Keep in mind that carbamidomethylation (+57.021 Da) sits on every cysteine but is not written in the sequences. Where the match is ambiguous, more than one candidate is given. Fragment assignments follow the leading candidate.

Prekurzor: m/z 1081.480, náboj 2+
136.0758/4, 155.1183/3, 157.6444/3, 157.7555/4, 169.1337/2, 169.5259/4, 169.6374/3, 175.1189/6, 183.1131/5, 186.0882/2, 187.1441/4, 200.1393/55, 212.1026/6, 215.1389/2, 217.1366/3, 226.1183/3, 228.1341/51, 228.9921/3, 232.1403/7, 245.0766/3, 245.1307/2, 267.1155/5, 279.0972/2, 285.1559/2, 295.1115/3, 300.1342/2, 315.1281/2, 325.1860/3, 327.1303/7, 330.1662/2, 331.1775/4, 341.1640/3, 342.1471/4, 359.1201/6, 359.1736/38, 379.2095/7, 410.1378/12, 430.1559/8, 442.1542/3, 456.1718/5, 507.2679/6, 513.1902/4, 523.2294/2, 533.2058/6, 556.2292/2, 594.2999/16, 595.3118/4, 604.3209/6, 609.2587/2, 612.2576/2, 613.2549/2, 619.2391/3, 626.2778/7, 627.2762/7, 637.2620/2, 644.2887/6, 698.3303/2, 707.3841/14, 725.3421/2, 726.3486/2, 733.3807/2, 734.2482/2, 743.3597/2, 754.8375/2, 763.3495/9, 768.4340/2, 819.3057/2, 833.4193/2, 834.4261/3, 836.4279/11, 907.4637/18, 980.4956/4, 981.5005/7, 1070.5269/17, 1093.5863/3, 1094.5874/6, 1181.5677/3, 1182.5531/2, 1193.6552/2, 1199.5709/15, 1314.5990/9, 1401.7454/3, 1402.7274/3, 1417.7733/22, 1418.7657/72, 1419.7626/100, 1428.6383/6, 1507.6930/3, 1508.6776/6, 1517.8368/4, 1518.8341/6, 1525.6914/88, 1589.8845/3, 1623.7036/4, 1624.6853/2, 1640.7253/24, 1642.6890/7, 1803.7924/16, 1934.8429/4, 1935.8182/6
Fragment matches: 175.1189 is y1 +R; 232.1403 is y2 +G; 379.2095 is y3 +F; 507.2679 is y4 +Q; 594.2999 is y5 +S; 707.3841 is y6 +L; 836.4279 is y7 +E; 907.4637 is y8 +A; 1070.5269 is y9 +Y; 1199.5709 is y10 +E; 1314.5990 is y11 +D; 1428.6383 is y12 +N; 1525.6914 is y13 +P; 763.3495 is y13^2+; 1640.7253 is y14 +D; 1803.7924 is y15 +Y; 228.1341 is b2 +NL; 359.1736 is b3 +M; 637.2620 is b5 +YD; 1181.5677 is y10-18; 1182.5531 is y10-17; 1507.6930 is y13-18; 1508.6776 is y13-17; 754.8375 is y13-17^2+; 1623.7036 is y14-17; 341.1640 is b3-18; 342.1471 is b3-17; 200.1393 is a2; 331.1775 is a3; 212.1026 is int. PN; 217.1366 is int. LM-28; 245.0766 is int. DE; 245.1307 is int. LM; 267.1155 is int. MY-28; 279.0972 is int. YD; 295.1115 is int. MY; 327.1303 is int. DPN; 330.1662 is int. ELS; 359.1201 is int. NDE; 410.1378 is int. MYD; 442.1542 is int. DPND; 456.1718 is int. PNDE; 619.2391 is int. PNDEY; 136.0758 is Imm-Y
Best match: NLMYDPNDEYAELSQFGR (very likely, 90%) / NLMYDPNDEYAEISQFGR (long shot, 10%)
Mass alone cannot separate the I and L versions.
Chemical formula: C94H136N24O33S
Calculated monoisotopic mass: 2160.9422 Da
Explained intensity: 57%
Bonds covered: 16 of 17
Stretches of unproven order: N1-L2

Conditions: Recorded for this sample: organism: Metallosphaera javensis and Candidatus Micrarchaeota ARM-1; material: whole cells; treatment: co-culture with symbiont ARM-1. Cleavage enzyme: trypsin. Tandem mass spectra were obtained on Orbitrap Exploris 480 by means of HCD fragmentation.